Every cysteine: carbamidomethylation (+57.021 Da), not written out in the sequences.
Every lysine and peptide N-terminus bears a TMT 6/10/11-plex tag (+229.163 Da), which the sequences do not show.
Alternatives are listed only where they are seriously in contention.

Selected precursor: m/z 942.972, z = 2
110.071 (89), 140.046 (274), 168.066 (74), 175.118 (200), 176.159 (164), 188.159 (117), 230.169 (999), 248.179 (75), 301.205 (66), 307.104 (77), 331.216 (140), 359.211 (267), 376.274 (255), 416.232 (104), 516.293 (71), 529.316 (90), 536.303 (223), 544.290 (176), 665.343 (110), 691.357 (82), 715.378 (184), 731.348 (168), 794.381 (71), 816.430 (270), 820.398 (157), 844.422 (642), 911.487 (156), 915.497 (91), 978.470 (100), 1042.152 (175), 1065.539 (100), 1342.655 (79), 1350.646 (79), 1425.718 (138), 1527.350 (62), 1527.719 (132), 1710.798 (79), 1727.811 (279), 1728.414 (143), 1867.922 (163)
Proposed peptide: EGQFESALEECK, 99%
Elemental formula: C75[13C]8H131N17[15N]2O28S | Calculated monoisotopic mass: 1883.9341 Da | Intensity explained: 41% | Backbone bonds with an ion: 10 of 11 | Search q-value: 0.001 | Measured neutral mass: 1883.929 Da | Peptide ends: one end was not made by the enzyme | Stretches of unproven order: S6-A7
Labelled peaks: 230.17 whole tag, 331.22 a_1, 359.21 b_1, 376.27 y_1, 416.23 b_2, 516.29 a_3, 536.30 y_2, 544.29 b_3, 665.34 y_3, 691.36 b_4, 794.38 y_4, 820.40 b_5, 978.47 b_7, 1065.54 y_7

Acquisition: The material is from Nematostella vectensis. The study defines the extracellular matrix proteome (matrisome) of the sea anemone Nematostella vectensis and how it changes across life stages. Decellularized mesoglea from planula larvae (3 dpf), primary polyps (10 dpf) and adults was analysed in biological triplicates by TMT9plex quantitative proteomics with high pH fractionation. Conditions of this sample: material: decellularized mesoglea (extracellular matrix). The digesting enzyme was trypsin. The mass spectrometer was Q Exactive.